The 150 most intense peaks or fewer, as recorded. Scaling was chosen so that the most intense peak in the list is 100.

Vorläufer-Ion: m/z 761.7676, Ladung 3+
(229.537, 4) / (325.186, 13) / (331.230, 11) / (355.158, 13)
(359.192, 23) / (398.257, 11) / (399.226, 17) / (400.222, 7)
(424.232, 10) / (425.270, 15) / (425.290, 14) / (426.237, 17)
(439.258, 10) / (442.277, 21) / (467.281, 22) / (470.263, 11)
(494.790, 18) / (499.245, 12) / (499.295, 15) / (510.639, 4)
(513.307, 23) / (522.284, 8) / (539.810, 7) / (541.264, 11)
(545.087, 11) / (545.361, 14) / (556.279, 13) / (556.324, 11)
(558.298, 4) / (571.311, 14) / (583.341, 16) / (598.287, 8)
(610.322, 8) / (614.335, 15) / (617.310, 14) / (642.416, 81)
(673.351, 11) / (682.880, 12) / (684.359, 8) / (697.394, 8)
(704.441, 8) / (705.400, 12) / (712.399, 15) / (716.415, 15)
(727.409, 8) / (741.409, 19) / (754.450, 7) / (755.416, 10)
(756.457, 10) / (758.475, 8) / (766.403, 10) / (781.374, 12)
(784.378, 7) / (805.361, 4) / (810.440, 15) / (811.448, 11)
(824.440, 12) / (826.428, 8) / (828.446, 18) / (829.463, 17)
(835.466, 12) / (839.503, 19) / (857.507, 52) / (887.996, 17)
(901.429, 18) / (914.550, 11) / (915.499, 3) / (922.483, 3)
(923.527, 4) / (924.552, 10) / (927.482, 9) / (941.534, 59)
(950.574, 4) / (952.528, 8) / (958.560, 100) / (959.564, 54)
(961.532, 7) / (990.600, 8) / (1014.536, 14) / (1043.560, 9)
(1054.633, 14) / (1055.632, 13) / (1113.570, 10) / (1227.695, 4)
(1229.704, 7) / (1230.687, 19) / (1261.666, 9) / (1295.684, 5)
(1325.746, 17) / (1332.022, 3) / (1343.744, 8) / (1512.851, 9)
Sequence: VIADLASTGLIDGVTTNPTLIAK (confident, 99%)
PTMs: none
Calculated monoisotopic mass: 2282.2733 Da
Error: +3.3 ppm
Backbone bonds with an ion: 12 of 22
Measured neutral mass: 2282.281 Da
Annotation: 331.230 y3, 545.361 y5, 642.416 y6, 756.457 y7, 857.507 y8, 958.560 y9, 1512.851 y15, 399.226 b4, 583.341 b6, 828.446 b9, 941.534 b10, 1054.633 b11, 1325.746 b14, 839.503 y8-H2O, 810.440 b9-H2O, 923.527 b10-H2O, 359.192 int STGL, 426.237 int NPTL, 811.448 b9-H2O isotope, 959.564 y9 isotope, 1055.632 b11 isotope

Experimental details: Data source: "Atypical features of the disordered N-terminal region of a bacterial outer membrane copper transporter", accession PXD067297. The specimen is from Caulobacter vibrioides NA1000. Caulobacter vibrioides strains with mutated or truncated PcoB (outer membrane copper transporter) and PcoA were compared by proteomics of periplasmic/outer membrane fractions. The study asks how the PcoB N-terminal domain affects PcoA and PcoB abundance and stability. Periplasmic/OM extraction with Zwittergent, FASP digestion with trypsin or trypsin/Glu-C, nanoElute C18 column, timsTOF Pro PASEF, Mascot search. Sample conditions: strain: NA1000; medium: PYE. Digestion was done with trypsin. Instrument used: timsTOF Pro.